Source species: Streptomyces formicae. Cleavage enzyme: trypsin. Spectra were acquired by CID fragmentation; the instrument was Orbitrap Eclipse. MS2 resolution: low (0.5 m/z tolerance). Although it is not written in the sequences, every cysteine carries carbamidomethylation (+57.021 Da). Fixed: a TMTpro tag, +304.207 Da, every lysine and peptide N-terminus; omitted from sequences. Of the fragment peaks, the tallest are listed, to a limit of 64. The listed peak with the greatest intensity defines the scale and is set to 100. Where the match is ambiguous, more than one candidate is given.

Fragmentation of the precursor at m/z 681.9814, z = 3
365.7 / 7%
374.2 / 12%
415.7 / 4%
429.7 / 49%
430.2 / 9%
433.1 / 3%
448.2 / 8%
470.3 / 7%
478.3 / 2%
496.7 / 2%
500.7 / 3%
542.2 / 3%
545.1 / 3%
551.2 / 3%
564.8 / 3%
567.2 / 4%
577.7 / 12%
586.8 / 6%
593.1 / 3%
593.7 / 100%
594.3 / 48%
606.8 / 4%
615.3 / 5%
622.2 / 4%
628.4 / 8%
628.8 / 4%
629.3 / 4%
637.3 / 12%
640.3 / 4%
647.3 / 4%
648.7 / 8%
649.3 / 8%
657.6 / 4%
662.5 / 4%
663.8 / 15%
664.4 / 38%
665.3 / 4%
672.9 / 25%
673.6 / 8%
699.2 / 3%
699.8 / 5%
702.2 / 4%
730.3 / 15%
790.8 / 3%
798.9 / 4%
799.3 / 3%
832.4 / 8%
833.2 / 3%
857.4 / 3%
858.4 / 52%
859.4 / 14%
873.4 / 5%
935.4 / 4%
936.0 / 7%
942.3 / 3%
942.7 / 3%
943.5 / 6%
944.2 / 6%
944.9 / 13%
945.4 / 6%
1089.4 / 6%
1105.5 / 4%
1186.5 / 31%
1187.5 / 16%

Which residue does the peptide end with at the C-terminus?
Residue: arginine (R).

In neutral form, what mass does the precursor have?
It comes to 2042.922 Da, via (m/z − 1.00728) × 3.

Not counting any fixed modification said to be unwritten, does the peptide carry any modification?
The answer is no.

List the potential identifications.
CQHQPPCPTADSADR
ID confidence: 98%

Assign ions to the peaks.
365.7  b3++
429.7  b4++
448.2  y4
496.7  y9++
593.7  y11++
606.8  b7++
730.3  b3
798.9  b11++
832.4  y8
833.2  y8 isotope
858.4  b4
859.4  b4 isotope
935.4  b14++
1089.4  y10
1186.5  y11
1187.5  y11 isotope

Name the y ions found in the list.
y4, y8, y9, y10 and y11.